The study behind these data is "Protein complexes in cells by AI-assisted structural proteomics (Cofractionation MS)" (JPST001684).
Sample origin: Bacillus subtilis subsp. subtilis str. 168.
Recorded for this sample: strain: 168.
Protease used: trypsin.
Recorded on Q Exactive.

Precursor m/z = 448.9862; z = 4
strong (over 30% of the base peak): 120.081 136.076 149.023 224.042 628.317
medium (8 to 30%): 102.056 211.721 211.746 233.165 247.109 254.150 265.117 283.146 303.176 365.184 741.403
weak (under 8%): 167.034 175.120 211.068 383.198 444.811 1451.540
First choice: EGLTVLEYFISTHGAR
Estimated probability: 90%
Next best: nothing close
Calculated monoisotopic mass: 1791.9155 Da | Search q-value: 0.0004 | Protein: DNA-directed RNA polymerase subunit beta' (rpoC, P37871) | Protein positions: 769-784 | Species: Bacillus subtilis | Residues whose order the peaks leave open: E1-F9, S11-H13, G14-A15
Annotated peaks: [(175.120, "y(1)"), (303.176, "y(3)"), (628.317, "y(6)"), (741.403, "y(7)"), (383.198, "b(4)-H2O"), (102.056, "a(1)"), (120.081, "imm F"), (136.076, "imm Y")]